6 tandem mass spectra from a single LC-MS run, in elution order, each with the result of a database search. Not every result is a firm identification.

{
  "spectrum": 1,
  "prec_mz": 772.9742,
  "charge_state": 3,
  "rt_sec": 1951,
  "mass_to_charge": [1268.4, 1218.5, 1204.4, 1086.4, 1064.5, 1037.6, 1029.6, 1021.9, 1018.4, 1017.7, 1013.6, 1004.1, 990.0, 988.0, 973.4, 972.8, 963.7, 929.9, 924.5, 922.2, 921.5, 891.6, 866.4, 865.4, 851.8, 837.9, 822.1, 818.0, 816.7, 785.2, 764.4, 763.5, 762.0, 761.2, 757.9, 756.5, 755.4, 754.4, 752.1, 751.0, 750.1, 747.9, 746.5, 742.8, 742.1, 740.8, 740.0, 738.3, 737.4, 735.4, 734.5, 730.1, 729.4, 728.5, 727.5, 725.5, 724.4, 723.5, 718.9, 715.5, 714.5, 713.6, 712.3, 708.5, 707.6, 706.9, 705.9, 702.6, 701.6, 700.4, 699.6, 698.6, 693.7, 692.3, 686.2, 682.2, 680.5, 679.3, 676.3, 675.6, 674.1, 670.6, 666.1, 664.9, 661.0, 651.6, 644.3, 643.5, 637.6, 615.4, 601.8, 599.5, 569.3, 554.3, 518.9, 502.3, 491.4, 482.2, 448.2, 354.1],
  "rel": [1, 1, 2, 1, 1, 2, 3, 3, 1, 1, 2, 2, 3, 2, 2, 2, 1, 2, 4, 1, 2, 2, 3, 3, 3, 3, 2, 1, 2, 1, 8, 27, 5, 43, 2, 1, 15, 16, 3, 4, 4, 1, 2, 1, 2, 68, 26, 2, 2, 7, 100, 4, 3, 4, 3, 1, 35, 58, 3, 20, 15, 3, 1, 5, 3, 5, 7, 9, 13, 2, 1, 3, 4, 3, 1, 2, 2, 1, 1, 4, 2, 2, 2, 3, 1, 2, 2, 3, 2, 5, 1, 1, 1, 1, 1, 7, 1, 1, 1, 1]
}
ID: ENQSEGKGSDS(+79.97)DSEGDNPEKK
Probability: 0.50
Competing matches: ENQSEGKGS(+79.97)DSDSEGDNPEKK - 0.30; ENQSEGKGSDSDS(+79.97)EGDNPEKK - 0.10
Too few site-determining ions to place the modification firmly.
Protein match: Vacuolar protein sorting-associated protein 4A (Vps4a, Q8VEJ9)
Ion assignments for the first candidate: y5 at 615.4; b13++ at 701.6; precursor-H3PO4+++ at 740.8; b16++ at 851.8; y16++ at 865.4; y18-H3PO4++ at 924.5; b19-H3PO4++ at 972.8; b19++ at 1021.9

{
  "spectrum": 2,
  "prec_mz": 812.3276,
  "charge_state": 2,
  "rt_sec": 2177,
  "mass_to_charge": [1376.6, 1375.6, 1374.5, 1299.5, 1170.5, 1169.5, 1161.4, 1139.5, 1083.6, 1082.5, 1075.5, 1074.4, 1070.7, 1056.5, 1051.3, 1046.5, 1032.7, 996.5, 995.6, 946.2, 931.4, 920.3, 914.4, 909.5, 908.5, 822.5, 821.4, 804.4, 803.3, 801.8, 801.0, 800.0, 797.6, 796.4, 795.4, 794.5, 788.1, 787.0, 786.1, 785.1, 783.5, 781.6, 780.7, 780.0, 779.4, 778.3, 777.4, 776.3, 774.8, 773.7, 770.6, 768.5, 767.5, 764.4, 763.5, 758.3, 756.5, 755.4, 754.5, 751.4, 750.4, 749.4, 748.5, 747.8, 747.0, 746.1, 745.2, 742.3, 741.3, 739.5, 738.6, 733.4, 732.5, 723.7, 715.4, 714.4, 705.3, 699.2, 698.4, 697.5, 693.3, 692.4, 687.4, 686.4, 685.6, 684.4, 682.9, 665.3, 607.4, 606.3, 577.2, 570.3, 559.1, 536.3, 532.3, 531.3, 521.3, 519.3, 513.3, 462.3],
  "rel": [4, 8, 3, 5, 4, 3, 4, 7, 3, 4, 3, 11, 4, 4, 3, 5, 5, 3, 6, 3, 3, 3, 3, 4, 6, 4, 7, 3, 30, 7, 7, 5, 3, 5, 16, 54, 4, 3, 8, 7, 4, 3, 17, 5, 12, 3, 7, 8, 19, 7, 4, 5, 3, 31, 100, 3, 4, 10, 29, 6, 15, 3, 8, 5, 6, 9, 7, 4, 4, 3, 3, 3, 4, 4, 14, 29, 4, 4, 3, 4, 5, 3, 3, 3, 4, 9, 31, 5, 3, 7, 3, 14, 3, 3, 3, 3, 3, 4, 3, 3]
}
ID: TGS(+79.97)ESSSSAGSSGSLSR
Probability: 0.60
Competing matches: T(+79.97)GSESSSSAGSSGSLSR - 0.20; TGSES(+79.97)SSSAGSSGSLSR - 0.15
Too few site-determining ions to place the modification firmly.
Protein match: cAMP-regulated phosphoprotein 21 (Arpp21, Q9DCB4)
Ion assignments for the first candidate: y4 at 462.3; y5 at 519.3; b6-H3PO4 at 531.3; y6 at 606.3; y6 13C at 607.4; y15-H3PO4++ at 684.4; y7 at 693.3; b8-H3PO4 at 705.3; y8 at 750.4; y8 13C at 751.4; precursor-H3PO4++ at 763.5; b9-H3PO4 at 776.3; y9 at 821.4; y9 13C at 822.5; y10 at 908.5; y10 13C at 909.5; b11-H3PO4 at 920.3; b10 at 931.4; y11 at 995.6; y11 13C at 996.5; y12 at 1082.5; y12 13C at 1083.6; y13 at 1169.5

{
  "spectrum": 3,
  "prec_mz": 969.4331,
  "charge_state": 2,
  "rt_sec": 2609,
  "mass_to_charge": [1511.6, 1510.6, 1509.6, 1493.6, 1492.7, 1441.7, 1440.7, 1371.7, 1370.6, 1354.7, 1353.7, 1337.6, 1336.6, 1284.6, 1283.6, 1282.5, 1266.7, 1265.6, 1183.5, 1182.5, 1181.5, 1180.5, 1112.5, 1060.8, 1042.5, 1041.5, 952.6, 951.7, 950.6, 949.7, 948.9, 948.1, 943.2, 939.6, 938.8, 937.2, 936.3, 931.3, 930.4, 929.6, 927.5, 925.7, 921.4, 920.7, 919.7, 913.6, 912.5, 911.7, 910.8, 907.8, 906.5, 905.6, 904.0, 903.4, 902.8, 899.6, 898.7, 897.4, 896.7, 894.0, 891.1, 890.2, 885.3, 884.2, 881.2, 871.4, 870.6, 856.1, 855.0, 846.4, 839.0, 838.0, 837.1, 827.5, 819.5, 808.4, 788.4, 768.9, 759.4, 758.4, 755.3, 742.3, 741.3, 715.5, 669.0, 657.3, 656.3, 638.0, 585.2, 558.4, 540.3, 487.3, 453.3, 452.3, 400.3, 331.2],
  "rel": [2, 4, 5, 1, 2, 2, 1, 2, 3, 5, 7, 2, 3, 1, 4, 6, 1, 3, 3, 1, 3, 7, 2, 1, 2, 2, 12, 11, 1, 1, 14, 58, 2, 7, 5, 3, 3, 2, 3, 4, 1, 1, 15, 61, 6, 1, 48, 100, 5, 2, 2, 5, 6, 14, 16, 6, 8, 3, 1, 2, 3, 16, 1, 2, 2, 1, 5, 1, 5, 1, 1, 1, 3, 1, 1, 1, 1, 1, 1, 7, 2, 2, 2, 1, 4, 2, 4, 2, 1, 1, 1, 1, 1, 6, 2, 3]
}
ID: QFGYS(+79.97)DFTGPREALNR
Probability: 0.30
Competing matches: ENKEQET(+79.97)QISKGDHSK - 0.20
Ion assignments for the first candidate: y6 at 758.4; y6 13C at 759.4; a7 at 897.4; y15++ at 905.6; y8 at 912.5; y8 13C at 913.6; precursor-H3PO4++ at 920.7; b10 at 1180.5; b10 13C at 1181.5; b11 at 1336.6; b11 13C at 1337.6

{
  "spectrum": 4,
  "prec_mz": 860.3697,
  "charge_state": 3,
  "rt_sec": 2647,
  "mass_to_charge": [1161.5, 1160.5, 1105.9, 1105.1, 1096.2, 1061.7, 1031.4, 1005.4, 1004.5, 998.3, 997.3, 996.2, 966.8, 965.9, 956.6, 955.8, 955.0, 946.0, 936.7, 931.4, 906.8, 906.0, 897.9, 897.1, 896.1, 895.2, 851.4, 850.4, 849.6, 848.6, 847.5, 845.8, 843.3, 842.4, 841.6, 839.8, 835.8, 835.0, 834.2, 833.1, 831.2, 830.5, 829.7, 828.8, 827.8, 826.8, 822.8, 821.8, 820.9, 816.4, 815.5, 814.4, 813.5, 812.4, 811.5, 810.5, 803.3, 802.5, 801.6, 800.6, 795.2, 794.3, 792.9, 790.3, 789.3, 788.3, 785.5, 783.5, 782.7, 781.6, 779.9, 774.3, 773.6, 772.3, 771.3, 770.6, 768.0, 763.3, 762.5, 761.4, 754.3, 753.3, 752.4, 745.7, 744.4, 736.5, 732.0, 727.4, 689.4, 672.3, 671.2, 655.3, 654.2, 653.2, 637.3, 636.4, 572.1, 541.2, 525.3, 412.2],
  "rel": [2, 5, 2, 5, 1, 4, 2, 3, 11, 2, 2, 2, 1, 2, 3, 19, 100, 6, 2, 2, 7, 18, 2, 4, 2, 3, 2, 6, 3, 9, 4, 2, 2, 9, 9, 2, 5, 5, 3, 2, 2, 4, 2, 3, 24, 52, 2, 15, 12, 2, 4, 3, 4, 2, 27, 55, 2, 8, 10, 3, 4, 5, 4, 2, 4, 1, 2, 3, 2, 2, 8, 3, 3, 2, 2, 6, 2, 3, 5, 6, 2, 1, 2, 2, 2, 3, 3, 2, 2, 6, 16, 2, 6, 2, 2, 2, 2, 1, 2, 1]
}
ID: LEQSNVPEGPGS(+79.97)GTGDESSGPRGER
Probability: 0.50
Competing matches: LEQSNVPEGPGSGTGDESS(+79.97)GPRGER - 0.15; LEQSNVPEGPGSGTGDES(+79.97)SGPRGER - 0.15; LEQSNVPEGPGSGT(+79.97)GDESSGPRGER - 0.10
Too few site-determining ions to place the modification firmly.
Protein match: Spectrin beta chain (Sptbn2, Q68FG2)
Ion assignments for the first candidate: y6 or b6 at 671.2; y17++ at 841.6; b19-H3PO4++ or y19-H3PO4++ at 906.0; y19++ or b19++ at 955.0; y20-H3PO4++ at 955.8; y20++ at 1004.5

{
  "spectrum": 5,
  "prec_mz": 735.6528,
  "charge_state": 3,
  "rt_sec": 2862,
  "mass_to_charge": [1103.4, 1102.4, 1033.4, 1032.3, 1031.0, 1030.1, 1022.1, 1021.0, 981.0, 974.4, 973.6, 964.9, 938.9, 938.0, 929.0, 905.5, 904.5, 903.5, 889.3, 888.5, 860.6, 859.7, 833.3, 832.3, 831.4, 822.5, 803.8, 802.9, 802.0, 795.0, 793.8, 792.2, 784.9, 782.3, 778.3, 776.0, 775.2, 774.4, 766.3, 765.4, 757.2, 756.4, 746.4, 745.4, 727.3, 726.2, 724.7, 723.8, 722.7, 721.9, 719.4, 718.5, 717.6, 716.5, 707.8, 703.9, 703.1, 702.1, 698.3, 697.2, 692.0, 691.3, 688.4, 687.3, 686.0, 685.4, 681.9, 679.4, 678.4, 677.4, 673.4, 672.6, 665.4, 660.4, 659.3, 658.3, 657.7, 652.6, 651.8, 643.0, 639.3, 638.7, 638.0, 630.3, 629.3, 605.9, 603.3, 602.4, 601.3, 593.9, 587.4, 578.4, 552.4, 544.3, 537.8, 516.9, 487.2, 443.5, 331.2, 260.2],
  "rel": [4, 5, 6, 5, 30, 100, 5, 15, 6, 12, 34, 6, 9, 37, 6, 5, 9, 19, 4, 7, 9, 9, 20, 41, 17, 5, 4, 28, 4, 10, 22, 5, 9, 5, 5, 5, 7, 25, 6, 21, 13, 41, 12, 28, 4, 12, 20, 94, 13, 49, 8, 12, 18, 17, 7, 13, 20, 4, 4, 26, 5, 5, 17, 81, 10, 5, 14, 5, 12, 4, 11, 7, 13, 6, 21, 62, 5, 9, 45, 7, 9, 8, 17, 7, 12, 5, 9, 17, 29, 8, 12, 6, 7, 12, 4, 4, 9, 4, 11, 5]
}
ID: NHPGSDTS(+79.97)PEAEASSGGGGVALK
Probability: 0.60
Competing matches: NHPGS(+79.97)DTSPEAEASSGGGGVALK - 0.30; NHPGSDT(+79.97)SPEAEASSGGGGVALK - 0.05
Too few site-determining ions to place the modification firmly.
Protein match: Large neutral amino acids transporter small subunit 2 (Slc7a8, Q9QXW9)
Ion assignments for the first candidate: y2 at 260.2; y3 at 331.2; y5 or b9++ at 487.2; y12++ at 516.9; y6 at 544.3; y13++ at 552.4; b11++ at 587.4; y7 at 601.3; b12++ at 651.8; y8 at 658.3; y8 13C at 659.3; y15++ at 665.4; b13-H2O++ at 678.4; b14-H3PO4++ at 681.9; b13++ at 687.3; precursor-H3PO4+++ at 703.1; b14-H2O++ at 721.9; y9 at 745.4; y9 13C at 746.4; b15-H2O++ at 765.4; b15++ at 774.4; b8-H3PO4 at 778.3; b17-H3PO4++ at 782.3; b16-H2O++ at 793.8; b16++ at 802.9; b17++ at 831.4; y10 at 832.3; y10 13C at 833.3; b19++ at 888.5; y11 at 903.5; y11 13C at 904.5; b20++ at 938.0; b21++ at 973.6; b22-H3PO4++ at 981.0; b22-H2O++ at 1021.0; b22++ at 1030.1; b10 at 1102.4; b10 13C at 1103.4

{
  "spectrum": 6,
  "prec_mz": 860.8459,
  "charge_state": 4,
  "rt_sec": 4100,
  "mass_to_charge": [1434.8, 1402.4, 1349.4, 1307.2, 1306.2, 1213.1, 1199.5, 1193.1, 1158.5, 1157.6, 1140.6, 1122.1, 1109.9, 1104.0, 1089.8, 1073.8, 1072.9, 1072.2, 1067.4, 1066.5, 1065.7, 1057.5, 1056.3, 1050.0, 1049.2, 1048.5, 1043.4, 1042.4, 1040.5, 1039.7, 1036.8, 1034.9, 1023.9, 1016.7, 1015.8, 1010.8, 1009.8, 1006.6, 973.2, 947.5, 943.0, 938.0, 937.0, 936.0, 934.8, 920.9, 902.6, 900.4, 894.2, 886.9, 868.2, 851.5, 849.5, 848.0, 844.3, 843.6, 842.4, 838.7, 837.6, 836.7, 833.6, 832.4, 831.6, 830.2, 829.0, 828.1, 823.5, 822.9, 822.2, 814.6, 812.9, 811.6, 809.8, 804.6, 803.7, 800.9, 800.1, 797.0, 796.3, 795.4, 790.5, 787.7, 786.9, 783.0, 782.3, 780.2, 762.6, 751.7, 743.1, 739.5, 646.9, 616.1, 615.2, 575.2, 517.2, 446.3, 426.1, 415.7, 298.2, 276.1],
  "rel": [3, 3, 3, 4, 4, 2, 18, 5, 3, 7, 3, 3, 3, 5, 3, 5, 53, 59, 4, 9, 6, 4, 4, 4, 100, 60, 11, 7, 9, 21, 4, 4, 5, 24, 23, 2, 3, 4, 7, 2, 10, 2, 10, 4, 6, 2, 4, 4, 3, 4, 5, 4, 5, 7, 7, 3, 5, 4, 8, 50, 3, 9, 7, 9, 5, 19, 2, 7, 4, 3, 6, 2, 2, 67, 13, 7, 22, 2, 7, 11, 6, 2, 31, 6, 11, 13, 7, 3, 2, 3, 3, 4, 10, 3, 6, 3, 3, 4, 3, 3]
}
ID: LLAPEDVKQS(+79.97)PDEFC(+57.02)HSDFEDASQGS(+79.97)DTR
Probability: 0.70
Competing matches: LLAPEDVKQS(+79.97)PDEFC(+57.02)HSDFEDASQGSDT(+79.97)R - 0.15; LLAPEDVKQSPDEFC(+57.02)HS(+79.97)DFEDASQGS(+79.97)DTR - 0.10
Too few site-determining ions to place the modification firmly.
Protein match: BTB/POZ domain-containing protein KCTD16 (Kctd16, Q5DTY9)
Ion assignments for the first candidate: y2 at 276.1; b3 at 298.2; y5-H3PO4 at 517.2; y5 at 615.2; y5 13C at 616.1; y6 at 743.1; y7 at 830.2; precursor-H3PO4++++ at 836.7; y16-H3PO4++ at 920.9; b24+++ at 943.0; y27-H3PO4+++ at 1039.7; y26+++ at 1048.5; y27+++ at 1072.2; b20++ at 1213.1

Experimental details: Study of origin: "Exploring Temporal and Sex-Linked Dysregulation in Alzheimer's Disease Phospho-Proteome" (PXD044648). Organism: Mus musculus. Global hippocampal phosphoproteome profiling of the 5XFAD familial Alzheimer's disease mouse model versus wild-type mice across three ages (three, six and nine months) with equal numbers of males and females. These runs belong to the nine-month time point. Conditions of this sample: material: hippocampus; time: 9 months of age; extract: TiO2-enriched phosphopeptides. Proteolytic enzyme: trypsin. MS instrument: LTQ Orbitrap Elite | fragmentation: CID. Fragment tolerance: 0.5 m/z.